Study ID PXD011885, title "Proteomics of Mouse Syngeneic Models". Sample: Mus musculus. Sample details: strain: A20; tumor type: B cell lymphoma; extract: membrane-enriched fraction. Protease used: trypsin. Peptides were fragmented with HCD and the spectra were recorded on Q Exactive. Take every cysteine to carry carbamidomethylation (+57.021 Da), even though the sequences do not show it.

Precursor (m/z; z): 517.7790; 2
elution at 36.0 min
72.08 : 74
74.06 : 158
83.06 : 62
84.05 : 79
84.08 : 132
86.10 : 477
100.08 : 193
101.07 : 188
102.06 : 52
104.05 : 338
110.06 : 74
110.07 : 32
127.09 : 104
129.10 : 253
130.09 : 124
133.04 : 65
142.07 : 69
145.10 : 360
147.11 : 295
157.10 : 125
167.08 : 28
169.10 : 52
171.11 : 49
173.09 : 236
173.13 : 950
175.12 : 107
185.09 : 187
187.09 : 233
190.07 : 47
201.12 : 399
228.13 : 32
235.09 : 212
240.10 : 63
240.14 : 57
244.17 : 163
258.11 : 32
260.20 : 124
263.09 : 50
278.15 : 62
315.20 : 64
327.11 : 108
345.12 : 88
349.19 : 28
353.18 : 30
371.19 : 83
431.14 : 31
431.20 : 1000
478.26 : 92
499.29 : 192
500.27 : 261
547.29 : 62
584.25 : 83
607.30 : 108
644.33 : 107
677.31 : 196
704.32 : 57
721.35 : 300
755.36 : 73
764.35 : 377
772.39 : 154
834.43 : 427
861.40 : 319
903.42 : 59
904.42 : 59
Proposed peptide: TVINETTTR (near certain, 99%)
Molecular formula: C42H75N13O17
Matched intensity: 31%
From protein: Structural maintenance of chromosomes protein 4 (Smc4, Q8CG47)
Residues: 435-443
Taxon: Mus musculus
Precursor neutral mass: 1033.543 Da
Order not fixed by the main ion series: T1-V2
Peak identities:
72.08 : 74 = Imm-V
74.06 : 158 = a1
83.06 : 62 = n/a
84.05 : 79 = Imm-E-H2O
84.08 : 132 = n/a
86.10 : 477 = Imm-L/I
100.08 : 193 = n/a
101.07 : 188 = n/a
102.06 : 52 = Imm-E
104.05 : 338 = n/a
110.06 : 74 = n/a
110.07 : 32 = n/a
127.09 : 104 = n/a
129.10 : 253 = n/a
130.09 : 124 = n/a
133.04 : 65 = n/a
142.07 : 69 = n/a
145.10 : 360 = n/a
147.11 : 295 = n/a
157.10 : 125 = n/a
167.08 : 28 = n/a
169.10 : 52 = n/a
171.11 : 49 = n/a
173.09 : 236 = n/a
173.13 : 950 = a2
175.12 : 107 = y1
185.09 : 187 = n/a
187.09 : 233 = n/a
190.07 : 47 = n/a
201.12 : 399 = b2
228.13 : 32 = n/a
235.09 : 212 = n/a
240.10 : 63 = n/a
240.14 : 57 = n/a
244.17 : 163 = n/a
258.11 : 32 = n/a
260.20 : 124 = n/a
263.09 : 50 = n/a
278.15 : 62 = n/a
315.20 : 64 = n/a
327.11 : 108 = n/a
345.12 : 88 = n/a
349.19 : 28 = n/a
353.18 : 30 = n/a
371.19 : 83 = n/a
431.14 : 31 = n/a
431.20 : 1000 = n/a
478.26 : 92 = y4
499.29 : 192 = n/a
500.27 : 261 = n/a
547.29 : 62 = n/a
584.25 : 83 = n/a
607.30 : 108 = y5
644.33 : 107 = n/a
677.31 : 196 = n/a
704.32 : 57 = y6-NH3
721.35 : 300 = y6
755.36 : 73 = n/a
764.35 : 377 = n/a
772.39 : 154 = n/a
834.43 : 427 = y7
861.40 : 319 = n/a
903.42 : 59 = n/a
904.42 : 59 = n/a
Likely interfering peptide: ATPSCPAAMK, charge 2, m/z 517.25; its peaks: y1 147.11, b2 173.09, y2 278.15, y3 349.19, y6 677.31, y7 764.35, y8 861.40